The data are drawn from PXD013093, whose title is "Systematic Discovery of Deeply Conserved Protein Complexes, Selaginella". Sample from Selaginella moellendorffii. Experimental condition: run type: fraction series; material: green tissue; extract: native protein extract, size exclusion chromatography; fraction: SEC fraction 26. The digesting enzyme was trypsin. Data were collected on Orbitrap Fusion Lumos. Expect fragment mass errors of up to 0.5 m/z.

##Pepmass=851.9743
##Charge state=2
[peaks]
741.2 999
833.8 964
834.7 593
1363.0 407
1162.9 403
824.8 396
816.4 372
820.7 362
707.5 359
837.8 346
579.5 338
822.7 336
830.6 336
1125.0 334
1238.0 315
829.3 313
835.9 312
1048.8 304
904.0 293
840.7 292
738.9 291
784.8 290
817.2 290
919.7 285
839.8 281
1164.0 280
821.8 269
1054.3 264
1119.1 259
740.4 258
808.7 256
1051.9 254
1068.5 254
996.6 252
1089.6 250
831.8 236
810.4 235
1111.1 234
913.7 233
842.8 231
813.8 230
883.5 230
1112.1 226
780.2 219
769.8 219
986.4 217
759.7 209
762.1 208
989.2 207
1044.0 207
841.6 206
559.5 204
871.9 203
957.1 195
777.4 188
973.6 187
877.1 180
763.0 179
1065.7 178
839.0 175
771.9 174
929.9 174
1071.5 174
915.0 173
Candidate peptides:
1. NILSLNEVLQLW[+3.9949]EK (highly likely, 85%)
Modified residues: oxidation to kynurenine on W12
Molecular formula: C77H127N19O24
Theoretical neutral mass: 1701.9301 Da
Interpreted peaks:
mz,ion
579.5,y4+
707.5,y5+
738.9,y12++
784.8,b7+
820.7,y6+
883.5,b8+
919.7,y7+
1048.8,y8+
1125.0,b10+
1162.9,y9+
1164.0,y9+ isotope
1238.0,b11+
1363.0,y11+